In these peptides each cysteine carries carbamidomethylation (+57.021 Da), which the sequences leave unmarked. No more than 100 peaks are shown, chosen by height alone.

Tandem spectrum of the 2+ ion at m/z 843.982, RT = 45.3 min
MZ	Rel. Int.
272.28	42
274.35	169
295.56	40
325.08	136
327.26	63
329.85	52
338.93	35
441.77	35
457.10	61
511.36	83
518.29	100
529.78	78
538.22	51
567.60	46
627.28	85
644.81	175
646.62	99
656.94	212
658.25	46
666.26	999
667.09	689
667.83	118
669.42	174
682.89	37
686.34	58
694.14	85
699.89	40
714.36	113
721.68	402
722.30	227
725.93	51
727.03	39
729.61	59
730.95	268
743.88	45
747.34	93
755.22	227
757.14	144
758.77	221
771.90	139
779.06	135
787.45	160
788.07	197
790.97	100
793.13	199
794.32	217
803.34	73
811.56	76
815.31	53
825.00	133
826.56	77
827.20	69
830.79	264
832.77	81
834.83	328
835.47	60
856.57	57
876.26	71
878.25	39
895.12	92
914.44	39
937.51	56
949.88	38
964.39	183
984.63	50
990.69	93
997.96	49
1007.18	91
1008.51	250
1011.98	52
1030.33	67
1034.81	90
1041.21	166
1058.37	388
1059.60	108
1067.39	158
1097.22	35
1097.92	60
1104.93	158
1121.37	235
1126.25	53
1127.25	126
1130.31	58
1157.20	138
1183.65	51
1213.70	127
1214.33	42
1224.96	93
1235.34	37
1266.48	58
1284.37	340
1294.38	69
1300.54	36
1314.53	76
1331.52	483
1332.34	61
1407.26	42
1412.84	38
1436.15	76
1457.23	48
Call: LIEPLNTLFKDEVR (confidence 99%)
PTMs: none
Cleavages seen: 8 of 13
Taxon: Trichococcus patagoniensis
Observed mass: 1685.949 Da
Stretches of unproven order: P4-L5, T7-L8, K10-D11, E12-R14
Matched peaks: 793.13 y6, 1007.18 y8, 1121.37 y9, 1331.52 y11, 666.26 y11 2+, 730.95 y12 2+, 787.45 y13 2+, 1041.21 b9, 1284.37 b11, 1314.53 y11-NH3, 721.68 y12-H2O 2+, 876.26 b8-H2O, 1266.48 b11-H2O, 538.22 a5, 834.83 prec-H2O 2+, 1332.34 y11 iso1

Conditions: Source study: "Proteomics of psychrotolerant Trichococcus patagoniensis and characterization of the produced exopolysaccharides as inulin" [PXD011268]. Biological source: Trichococcus patagoniensis. Sample details: strain: DSM 18806T; material: cells; treatment: growth at 30 °C; extract: French press lysate, in-gel tryptic digest; fraction: gel slice b. Proteins were cut into peptides with trypsin. MS instrument: LTQ Orbitrap | fragmentation: CID. Fragments were measured at unit resolution, so match them within 0.5 m/z.